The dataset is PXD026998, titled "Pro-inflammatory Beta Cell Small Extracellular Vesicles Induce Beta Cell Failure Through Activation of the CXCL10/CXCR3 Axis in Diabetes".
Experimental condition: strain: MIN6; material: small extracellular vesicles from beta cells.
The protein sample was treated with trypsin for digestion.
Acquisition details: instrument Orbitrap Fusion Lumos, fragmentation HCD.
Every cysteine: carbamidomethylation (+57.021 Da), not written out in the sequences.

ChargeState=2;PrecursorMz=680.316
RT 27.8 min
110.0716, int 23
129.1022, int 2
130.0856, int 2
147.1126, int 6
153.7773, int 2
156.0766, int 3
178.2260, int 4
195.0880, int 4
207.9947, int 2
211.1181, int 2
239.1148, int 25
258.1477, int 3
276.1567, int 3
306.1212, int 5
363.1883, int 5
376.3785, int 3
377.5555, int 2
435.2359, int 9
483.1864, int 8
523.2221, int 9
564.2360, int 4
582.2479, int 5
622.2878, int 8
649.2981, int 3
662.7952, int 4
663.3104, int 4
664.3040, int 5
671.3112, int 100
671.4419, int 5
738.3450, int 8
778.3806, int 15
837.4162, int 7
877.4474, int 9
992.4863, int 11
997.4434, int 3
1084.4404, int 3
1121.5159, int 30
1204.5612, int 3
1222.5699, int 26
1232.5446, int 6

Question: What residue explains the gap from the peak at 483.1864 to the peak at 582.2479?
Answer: Gap: 99.0615 | Match: valine (V) | Residue mass: 99.0684

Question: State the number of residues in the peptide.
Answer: The peptide has 12 residues.

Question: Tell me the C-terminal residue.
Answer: The residue is lysine (K).

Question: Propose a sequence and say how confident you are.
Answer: HTEDVGVVCSEK (confidence 99%)

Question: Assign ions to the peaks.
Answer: 671.3112 is precursor-H2O²⁺ | 1121.5159 is y10 | 1222.5699 is y11 | 239.1148 is b2 | 110.0716 is imm. H | 778.3806 is y7 | 992.4863 is y9 | 523.2221 is y4 | 877.4474 is y8 | 622.2878 is y5 | 738.3450 is b7 | 483.1864 is b4 | 837.4162 is b8 | 147.1126 is y1 | 363.1883 is y3 | 582.2479 is b5 | 564.2360 is b5-H2O | 997.4434 is b9 | 276.1567 is y2 | 1204.5612 is y11-H2O | 258.1477 is y2-H2O | 211.1181 is a2 | 129.1022 is y1-H2O | 130.0856 is y1-NH3

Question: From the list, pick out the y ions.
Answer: y1, y2, y3, y4, y5, y7, y8, y9, y10 and y11.

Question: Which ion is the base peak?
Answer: What appears at m/z 671.3112 is precursor-H2O²⁺, namely the whole peptide after loss of water.